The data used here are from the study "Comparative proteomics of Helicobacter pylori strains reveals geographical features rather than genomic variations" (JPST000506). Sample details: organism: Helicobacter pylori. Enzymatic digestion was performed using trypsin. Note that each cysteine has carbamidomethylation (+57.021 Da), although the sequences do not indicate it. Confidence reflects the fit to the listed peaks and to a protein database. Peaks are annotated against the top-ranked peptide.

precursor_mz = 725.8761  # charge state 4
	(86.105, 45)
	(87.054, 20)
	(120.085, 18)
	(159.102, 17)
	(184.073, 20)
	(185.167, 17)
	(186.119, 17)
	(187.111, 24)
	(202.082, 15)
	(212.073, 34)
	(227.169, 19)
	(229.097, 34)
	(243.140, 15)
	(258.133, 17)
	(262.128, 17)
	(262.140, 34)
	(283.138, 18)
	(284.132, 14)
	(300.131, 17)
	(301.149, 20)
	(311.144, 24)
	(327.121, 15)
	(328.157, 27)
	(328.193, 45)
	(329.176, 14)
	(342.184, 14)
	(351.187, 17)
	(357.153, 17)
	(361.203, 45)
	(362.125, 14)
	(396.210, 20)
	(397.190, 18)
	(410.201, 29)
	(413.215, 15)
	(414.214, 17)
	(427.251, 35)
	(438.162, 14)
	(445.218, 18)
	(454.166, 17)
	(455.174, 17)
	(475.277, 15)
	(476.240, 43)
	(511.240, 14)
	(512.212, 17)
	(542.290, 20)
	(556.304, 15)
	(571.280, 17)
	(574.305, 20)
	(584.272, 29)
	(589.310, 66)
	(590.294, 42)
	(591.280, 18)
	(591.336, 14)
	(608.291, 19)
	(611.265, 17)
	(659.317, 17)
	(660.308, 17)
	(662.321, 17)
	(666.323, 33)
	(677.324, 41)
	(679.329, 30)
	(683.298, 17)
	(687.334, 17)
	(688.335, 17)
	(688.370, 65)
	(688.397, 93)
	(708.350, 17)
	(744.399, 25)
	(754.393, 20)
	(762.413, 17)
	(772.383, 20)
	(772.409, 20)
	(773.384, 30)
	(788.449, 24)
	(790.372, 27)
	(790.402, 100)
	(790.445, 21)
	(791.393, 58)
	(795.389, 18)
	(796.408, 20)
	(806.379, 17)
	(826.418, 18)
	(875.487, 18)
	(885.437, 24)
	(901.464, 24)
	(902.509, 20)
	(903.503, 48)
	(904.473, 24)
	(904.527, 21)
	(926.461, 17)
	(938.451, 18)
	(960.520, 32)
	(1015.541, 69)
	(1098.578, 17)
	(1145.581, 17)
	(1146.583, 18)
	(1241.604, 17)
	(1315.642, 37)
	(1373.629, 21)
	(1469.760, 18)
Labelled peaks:
m/z 262.140: y2
m/z 361.203: y3
m/z 476.240: y4
m/z 589.310: y5
m/z 688.397: y6
m/z 1015.541: y9
m/z 328.193: b3
m/z 590.294: b5
m/z 677.324: b6
m/z 790.402: b7
m/z 903.503: b8
m/z 960.520: b9
m/z 1145.581: b11
m/z 687.334: b13^2+
m/z 659.317: b6-H2O
m/z 660.308: b6-NH3
m/z 772.409: b7-H2O
m/z 773.384: b7-NH3
m/z 1241.604: b12-H2O
m/z 1469.760: b14-NH3
m/z 885.437: b17-NH3^2+
m/z 1098.578: b21-NH3^2+
m/z 762.413: a7
m/z 283.138: VSN-H2O internal
m/z 300.131: NAN internal
m/z 301.149: VSN internal
m/z 357.153: GNAN internal
m/z 413.215: ANNL internal
m/z 427.251: VVLD internal
m/z 87.054: immonium N
m/z 1146.583: b11 M+1
Sequence: KAQFDSLIGNANNLVSNVNNVVLDVDK
Certainty: very high
Competing matches: none
Mods: none; Matched intensity: 41%; Bonds covered: 14 of 26; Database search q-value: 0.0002; Protein's organism: Helicobacter pylori; Precursor neutral mass: 2899.475 Da